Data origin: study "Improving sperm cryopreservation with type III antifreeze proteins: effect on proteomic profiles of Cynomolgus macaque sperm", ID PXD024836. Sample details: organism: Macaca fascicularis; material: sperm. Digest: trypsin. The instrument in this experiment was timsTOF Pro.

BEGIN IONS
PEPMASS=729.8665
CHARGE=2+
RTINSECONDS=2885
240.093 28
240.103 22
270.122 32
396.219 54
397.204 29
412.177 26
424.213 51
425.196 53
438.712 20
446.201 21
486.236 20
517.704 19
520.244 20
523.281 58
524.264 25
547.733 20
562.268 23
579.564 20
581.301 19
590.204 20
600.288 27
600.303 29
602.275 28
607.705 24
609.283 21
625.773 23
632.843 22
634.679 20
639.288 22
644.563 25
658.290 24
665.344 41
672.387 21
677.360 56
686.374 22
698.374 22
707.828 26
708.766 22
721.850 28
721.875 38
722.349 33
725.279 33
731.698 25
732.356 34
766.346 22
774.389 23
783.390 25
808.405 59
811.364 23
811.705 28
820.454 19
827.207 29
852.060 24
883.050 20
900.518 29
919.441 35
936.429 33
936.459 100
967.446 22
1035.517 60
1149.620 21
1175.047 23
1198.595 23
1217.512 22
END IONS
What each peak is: {"y5+": 677.360, "y6+ +M": 808.405, "y7+ +Q": 936.459, "y8+ +V": 1035.517, "b2+ +QE(-h2o)": 240.093, "b4+ +AL": 424.213, "b5+ +V": 523.281, "y7-NH3+": 919.441, "a4+": 396.219}
Peptide call: QE(-h2o)ALVQMPYLER
Estimated probability: 35%